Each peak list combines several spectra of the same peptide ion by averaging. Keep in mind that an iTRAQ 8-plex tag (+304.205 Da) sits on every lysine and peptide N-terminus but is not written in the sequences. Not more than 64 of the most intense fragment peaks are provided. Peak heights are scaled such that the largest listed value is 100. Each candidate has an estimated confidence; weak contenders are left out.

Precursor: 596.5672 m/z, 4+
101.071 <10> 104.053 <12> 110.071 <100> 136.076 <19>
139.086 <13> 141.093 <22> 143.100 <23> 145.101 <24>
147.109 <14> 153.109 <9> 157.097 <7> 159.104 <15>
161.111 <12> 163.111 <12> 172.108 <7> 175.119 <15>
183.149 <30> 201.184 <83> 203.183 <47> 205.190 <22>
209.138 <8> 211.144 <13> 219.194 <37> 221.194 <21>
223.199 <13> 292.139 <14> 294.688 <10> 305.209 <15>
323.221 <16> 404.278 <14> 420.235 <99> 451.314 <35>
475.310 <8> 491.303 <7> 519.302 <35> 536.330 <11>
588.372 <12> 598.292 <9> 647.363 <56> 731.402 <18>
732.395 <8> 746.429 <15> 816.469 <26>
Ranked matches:
* DVQVMNEGPGHVPMHK, probability 90%
Modified residues: only the fixed ones; Calculated mass: 2382.2398 Da; Intensity explained: 45%; Backbone bonds with an ion: 7 of 15; Source protein: Phosphomethylpyrimidine synthase, chloroplastic (THIC, O82392); Organism: Arabidopsis thaliana; Order taken from the database: M5-V12, P13-M14
Peak annotations: 451.314 = y1, 588.372 = y2, 294.688 = y2^2, 816.469 = y4, 420.235 = b1, 519.302 = b2, 647.363 = b3, 746.429 = b4, 491.303 = a2, 292.139 = internal-PGH, 101.071 = Imm-Q, 104.053 = Imm-M, 110.071 = Imm-H, 305.209 = whole tag

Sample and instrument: The sample originates from Arabidopsis thaliana. Fragmentation type: HCD.